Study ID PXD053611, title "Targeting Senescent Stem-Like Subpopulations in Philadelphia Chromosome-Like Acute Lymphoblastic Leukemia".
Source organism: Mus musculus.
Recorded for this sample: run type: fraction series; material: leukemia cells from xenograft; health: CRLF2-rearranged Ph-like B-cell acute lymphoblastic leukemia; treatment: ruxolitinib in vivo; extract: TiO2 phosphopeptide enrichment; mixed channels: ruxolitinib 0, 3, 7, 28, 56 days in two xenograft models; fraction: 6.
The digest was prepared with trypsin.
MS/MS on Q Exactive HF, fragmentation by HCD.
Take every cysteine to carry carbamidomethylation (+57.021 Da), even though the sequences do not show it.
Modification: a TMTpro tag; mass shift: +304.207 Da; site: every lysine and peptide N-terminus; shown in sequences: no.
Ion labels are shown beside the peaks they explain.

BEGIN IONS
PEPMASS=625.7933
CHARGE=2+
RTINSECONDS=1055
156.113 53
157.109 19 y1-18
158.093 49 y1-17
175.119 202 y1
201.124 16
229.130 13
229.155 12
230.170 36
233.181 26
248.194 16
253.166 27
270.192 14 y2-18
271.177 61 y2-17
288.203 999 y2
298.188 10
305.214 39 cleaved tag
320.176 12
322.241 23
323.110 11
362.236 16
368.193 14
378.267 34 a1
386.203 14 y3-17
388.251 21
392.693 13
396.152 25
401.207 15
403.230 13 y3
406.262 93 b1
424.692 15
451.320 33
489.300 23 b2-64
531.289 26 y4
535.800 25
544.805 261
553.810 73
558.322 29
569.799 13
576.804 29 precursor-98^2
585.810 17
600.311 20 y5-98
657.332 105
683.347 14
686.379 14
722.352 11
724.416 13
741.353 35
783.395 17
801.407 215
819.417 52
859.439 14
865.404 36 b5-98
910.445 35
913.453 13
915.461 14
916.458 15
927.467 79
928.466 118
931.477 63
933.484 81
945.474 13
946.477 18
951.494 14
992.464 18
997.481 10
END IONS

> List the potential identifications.
- TM[Oxidation]S[Phospho]QDLR, probability 98%